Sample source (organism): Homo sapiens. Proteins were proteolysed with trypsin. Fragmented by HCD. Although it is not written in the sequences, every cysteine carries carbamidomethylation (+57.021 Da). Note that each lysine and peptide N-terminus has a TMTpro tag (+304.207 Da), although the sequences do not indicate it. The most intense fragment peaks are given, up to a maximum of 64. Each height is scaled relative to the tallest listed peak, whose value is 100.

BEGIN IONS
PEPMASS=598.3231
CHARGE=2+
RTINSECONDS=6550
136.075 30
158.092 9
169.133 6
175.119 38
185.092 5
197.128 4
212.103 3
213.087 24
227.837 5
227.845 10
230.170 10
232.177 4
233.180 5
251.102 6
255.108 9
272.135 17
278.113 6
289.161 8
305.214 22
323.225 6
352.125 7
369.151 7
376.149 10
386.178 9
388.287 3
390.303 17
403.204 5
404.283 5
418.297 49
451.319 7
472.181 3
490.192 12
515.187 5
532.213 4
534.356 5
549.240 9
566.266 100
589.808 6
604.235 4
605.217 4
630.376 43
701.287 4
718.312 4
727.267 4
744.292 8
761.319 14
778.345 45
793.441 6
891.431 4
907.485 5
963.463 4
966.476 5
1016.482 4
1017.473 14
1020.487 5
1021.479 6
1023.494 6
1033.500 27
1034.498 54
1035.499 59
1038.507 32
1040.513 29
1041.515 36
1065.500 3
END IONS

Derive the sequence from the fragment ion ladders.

The precursor appears at m/z 598.3231 with charge 2+; its neutral mass is 1194.632 Da.

Reading from the C-terminal end, the y series starts at water plus a proton (19.018):
y1 175.119: +156.101 = R
y2 289.161: +114.042 = N
y3 403.204: +114.043 = N
y4 566.266: +163.062 = Y
y6 778.345: +212.079 = a gap that may be D + P (this step gives no order)
Going from the last y ion to the whole peptide (MH+): 417.29 = L/I with the terminal +304.21

b ladder from the N-terminus, baseline proton = 1.007:
b1 418.297: +417.290 = L/I with the terminal +304.21
b3 630.376: +212.079 = a gap that may be D + P (this step gives no order)
b4 793.441: +163.065 = Y
b5 907.485: +114.044 = N
MH+ minus water minus the last b ion: 270.14 = a gap that may be N + R (this step gives no order)

Reading, N- to C-terminus: L[212.079]YNNR (unresolved stretches are given as masses). Mass does not tell L from I, so L stands for either.

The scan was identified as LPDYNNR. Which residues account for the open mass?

- PD: calculated 212.080, observed 212.079
Total: 1194.632 Da calculated, 1194.632 Da from the precursor.

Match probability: 99%
Fragment ions:
136.08 → imm(Y)
158.09 → y1-NH3
175.12 → y1
185.09 → internal PD-CO
213.09 → internal PD
272.14 → y2-NH3
278.11 → internal YN
289.16 → y2
305.21 → whole tag
376.15 → internal PDY
386.18 → y3-NH3
390.30 → a1
403.20 → y3
418.30 → b1
490.19 → internal PDYN
549.24 → y4-NH3
566.27 → y4
589.81 → precursor-NH3++
604.24 → internal PDYNN
630.38 → b3
761.32 → y6-NH3
778.35 → y6
793.44 → b4
907.49 → b5